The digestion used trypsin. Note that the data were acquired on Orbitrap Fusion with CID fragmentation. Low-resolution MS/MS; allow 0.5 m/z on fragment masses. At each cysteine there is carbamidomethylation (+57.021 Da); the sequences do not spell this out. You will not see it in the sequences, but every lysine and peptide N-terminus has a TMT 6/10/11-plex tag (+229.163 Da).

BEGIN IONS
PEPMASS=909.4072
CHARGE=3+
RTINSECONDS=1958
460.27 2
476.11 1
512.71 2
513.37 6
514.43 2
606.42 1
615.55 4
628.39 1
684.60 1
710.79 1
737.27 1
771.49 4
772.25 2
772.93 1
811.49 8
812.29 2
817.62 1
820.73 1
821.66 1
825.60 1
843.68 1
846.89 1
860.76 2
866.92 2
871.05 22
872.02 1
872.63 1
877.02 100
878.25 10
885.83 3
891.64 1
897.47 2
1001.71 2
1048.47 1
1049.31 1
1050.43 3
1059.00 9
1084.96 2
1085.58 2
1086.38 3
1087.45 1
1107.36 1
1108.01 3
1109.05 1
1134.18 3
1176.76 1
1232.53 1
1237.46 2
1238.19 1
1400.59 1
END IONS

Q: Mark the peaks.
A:
y2 +HK 513.37
y6++ 615.55
y15++ 1134.18
b2 +DD 460.27
b5 +SHS 771.49
b8 +AED 1086.38
parent-H3PO4+++ 877.02
y2 13C 514.43
b8 13C 1087.45

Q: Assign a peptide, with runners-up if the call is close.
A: DDSHSAEDS[Phospho]EDEKDDHK (0.98)

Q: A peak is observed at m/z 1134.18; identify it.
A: The peak at m/z 1134.18 is the ion y15++, which here means the last 15 residues (SHSAEDSEDEKDDHK), charge 2+.

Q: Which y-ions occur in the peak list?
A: y2, y6 and y15.

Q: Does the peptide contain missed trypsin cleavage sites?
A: Cleavage was missed after K13, for a total of 1.

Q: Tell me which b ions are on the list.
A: b2, b5 and b8.